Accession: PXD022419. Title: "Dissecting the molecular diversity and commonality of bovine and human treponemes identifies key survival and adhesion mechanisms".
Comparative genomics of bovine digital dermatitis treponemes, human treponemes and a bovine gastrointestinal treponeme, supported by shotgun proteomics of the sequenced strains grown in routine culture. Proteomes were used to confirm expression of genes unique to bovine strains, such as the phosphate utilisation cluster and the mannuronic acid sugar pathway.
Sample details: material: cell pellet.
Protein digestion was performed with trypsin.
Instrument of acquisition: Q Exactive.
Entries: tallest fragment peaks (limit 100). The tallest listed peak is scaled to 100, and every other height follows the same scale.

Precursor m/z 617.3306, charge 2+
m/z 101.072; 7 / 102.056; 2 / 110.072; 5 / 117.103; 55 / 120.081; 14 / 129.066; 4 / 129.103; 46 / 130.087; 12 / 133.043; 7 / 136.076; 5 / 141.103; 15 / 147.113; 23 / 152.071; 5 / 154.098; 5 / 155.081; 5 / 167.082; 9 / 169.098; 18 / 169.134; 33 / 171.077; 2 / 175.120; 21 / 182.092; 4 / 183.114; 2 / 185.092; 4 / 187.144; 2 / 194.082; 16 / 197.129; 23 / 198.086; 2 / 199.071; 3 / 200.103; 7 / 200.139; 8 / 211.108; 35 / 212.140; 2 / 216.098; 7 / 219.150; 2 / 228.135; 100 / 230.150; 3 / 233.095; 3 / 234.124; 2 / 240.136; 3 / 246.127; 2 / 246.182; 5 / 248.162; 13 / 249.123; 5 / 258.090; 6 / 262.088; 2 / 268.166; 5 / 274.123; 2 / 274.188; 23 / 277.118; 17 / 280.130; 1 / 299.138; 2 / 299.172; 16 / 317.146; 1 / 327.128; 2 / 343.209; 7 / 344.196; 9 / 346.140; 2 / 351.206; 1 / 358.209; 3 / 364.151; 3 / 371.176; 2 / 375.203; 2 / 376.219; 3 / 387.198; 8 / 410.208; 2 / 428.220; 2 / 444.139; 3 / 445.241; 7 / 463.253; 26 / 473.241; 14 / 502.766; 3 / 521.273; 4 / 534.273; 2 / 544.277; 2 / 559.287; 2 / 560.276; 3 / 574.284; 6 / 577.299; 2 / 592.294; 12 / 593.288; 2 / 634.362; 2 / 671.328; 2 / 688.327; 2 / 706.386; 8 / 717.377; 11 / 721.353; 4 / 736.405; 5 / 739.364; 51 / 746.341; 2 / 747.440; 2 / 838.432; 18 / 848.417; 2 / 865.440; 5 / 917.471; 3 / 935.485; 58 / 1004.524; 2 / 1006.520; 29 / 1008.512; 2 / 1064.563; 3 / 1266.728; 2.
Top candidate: VQAPVFESQTK
Assignment confidence: 99%
Error: +5.3 ppm | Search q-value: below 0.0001 | Protein match: DNA topoisomerase (ATP-hydrolyzing) (HMPREF9195_02075, A0AA87TE83) | Precursor neutral mass: 1232.647 Da
Annotated peaks: [(147.113, "y1"), (248.162, "y2"), (376.219, "y3"), (463.253, "y4"), (592.294, "y5"), (739.364, "y6"), (838.432, "y7"), (935.485, "y8"), (1006.520, "y9"), (228.135, "b2"), (299.172, "b3"), (129.103, "y1-H2O"), (130.087, "y1-NH3"), (230.150, "y2-H2O"), (358.209, "y3-H2O"), (445.241, "y4-H2O"), (574.284, "y5-H2O"), (721.353, "y6-H2O"), (917.471, "y8-H2O"), (559.287, "y10-NH3 2+"), (211.108, "b2-NH3"), (200.139, "a2"), (141.103, "int(AP-CO)"), (169.098, "int(AP)"), (169.134, "int(PV-CO)"), (197.129, "int(PV)"), (200.103, "int(QA)"), (216.098, "int(SQ)"), (249.123, "int(FE-CO)"), (268.166, "int(APV)"), (277.118, "int(FE)"), (299.138, "int(SQT-H2O)"), (317.146, "int(SQT)"), (344.196, "int(PVF)"), (346.140, "int(FES-H2O)"), (364.151, "int(FES)"), (473.241, "int(PVFE)"), (560.276, "int(PVFES)"), (688.327, "int(PVFESQ)"), (101.072, "imm. Q"), (102.056, "imm. E"), (120.081, "imm. F")]